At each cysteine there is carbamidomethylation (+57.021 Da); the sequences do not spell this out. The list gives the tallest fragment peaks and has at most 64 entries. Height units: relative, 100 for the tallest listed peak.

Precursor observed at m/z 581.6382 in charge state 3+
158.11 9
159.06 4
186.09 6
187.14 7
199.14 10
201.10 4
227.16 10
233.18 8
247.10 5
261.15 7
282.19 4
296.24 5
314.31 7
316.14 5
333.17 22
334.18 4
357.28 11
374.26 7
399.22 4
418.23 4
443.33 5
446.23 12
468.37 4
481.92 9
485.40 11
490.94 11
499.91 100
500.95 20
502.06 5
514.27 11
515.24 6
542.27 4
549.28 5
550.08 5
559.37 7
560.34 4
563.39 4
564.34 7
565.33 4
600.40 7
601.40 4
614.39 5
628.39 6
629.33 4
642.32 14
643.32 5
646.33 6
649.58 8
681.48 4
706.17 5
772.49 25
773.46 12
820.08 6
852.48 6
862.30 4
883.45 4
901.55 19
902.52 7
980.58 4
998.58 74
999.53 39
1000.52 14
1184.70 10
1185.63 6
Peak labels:
357.28 → y3
485.40 → y4
600.40 → y5
772.49 → y7
901.55 → y8
998.58 → y9
499.91 → y9++
549.28 → y10++
1184.70 → y11
649.58 → y12++
706.17 → y13++
186.09 → b2
333.17 → b3
446.23 → b4
559.37 → b5
646.33 → b6
468.37 → y4-NH3
980.58 → y9-H2O
490.94 → y9-H2O++
316.14 → b3-NH3
542.27 → b5-NH3
628.39 → b6-H2O
563.39 → b11-H2O++
158.11 → a2
418.23 → a4
773.46 → y7 isotope
902.52 → y8 isotope
999.53 → y9 isotope
1185.63 → y11 isotope
Best candidate: NAM[Oxidation]ILSVPEGDDKPLK
Posterior probability: 99%
Mods: oxidation on M3 | Elemental formula: C75H127N19O26S | Calculated mass: 1741.8920 Da | Share of listed intensity explained: 65% | Precursor neutral mass: 1741.893 Da | Order not fixed by the main ion series: N1-A2, G10-D11, P14-K16

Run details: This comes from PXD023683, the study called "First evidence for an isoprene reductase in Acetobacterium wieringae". Sample details: organism: enrichment culture (Acetobacterium wieringae and Comamonas sp.); material: cells; medium: H2/bicarbonate minimal medium; treatment: isoprene; time: 10 days. The protein sample was treated with trypsin for digestion. Instrument: Orbitrap Fusion Lumos; fragmentation: HCD. The fragment scans are low resolution (about ±0.5 m/z).